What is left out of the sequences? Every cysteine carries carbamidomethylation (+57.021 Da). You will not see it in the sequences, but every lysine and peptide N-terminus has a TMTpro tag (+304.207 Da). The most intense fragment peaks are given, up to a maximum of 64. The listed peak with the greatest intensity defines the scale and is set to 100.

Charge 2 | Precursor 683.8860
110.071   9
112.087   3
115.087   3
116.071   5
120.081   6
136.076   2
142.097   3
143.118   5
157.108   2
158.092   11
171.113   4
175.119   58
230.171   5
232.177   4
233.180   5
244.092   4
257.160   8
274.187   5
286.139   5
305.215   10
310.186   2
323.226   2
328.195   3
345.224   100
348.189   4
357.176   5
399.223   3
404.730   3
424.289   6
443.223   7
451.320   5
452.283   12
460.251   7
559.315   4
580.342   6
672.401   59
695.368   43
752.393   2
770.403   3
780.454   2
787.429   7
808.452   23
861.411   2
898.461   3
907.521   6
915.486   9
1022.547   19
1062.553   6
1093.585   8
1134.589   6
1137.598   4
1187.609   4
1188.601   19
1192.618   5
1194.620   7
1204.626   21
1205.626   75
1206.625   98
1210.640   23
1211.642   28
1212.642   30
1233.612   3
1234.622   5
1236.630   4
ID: FQDLVDAVR
Confidence in the match: high
Could also be: none
Mods: only the fixed ones | Calculated mass: 1365.7577 Da | Precursor mass error: -0.2 ppm | Share of listed intensity explained: 54% | Bond coverage: 8 of 8 | Protein match: Thrombospondin-1 (THBS1, P07996) | Organism: Homo sapiens | Order taken from the database: none
Annotation: {"Imm-R-NH3": 112.087, "Imm-F": 120.081, "int. AV-CO": 143.118, "y1-H2O": 157.108, "y1-NH3": 158.092, "int. AV": 171.113, "y1": 175.119, "int. QD": 244.092, "y2-NH3": 257.160, "y2": 274.187, "int. VDA": 286.139, "cleaved tag": 305.215, "y3-NH3": 328.195, "y3": 345.224, "int. QDL": 357.176, "int. LVDA": 399.223, "a1": 424.289, "y4-NH3": 443.223, "b1": 452.283, "y4": 460.251, "y5": 559.315, "b2": 580.342, "y6": 672.401, "b3": 695.368, "y7-NH3": 770.403, "a4": 780.454, "y7": 787.429, "b4": 808.452, "y8-NH3": 898.461, "b5": 907.521, "y8": 915.486, "b6": 1022.547, "b7": 1093.585}

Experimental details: The sample analysed here came from Homo sapiens. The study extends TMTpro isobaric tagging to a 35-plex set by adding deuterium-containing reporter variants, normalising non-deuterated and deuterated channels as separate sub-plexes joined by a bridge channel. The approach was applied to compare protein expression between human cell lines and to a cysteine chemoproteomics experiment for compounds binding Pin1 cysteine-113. Experimental condition: material: cells. The proteins underwent trypsin digestion. Peptide fragmentation: HCD.